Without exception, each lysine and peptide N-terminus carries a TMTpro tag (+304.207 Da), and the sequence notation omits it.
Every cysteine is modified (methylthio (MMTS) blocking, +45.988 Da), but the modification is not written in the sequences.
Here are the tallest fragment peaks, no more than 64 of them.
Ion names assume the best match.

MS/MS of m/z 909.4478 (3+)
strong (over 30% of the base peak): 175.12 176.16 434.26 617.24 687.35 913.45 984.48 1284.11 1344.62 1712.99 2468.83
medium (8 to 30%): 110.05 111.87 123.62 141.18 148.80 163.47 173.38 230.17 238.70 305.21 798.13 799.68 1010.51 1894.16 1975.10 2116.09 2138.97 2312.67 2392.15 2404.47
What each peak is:
175.12: y1
687.35: y6
913.45: y8
984.48: y9
1344.62: y13
1010.51: y16^2
434.26: b1
305.21: whole tag
Putative peptide: ESGEKNEGSESAPEGQAQQR
Probability: 90%
Modified residues: only the fixed ones
Formula: C98[13C]14H182N30[15N]4O44
Cleavages seen: 7 of 19
Protein match: Y-box-binding protein 1 (YBX1, P67809)
Position in protein: 166-185
Precursor neutral mass: 2725.322 Da
Cleavage: one end was not made by the enzyme

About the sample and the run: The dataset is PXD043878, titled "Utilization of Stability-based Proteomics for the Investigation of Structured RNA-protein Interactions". The biological material was derived from Homo sapiens. The sample: strain: LNCaP; material: nuclear lysate. Proteins were cut into peptides with trypsin. MS instrument: Orbitrap Exploris 480 | fragmentation: HCD.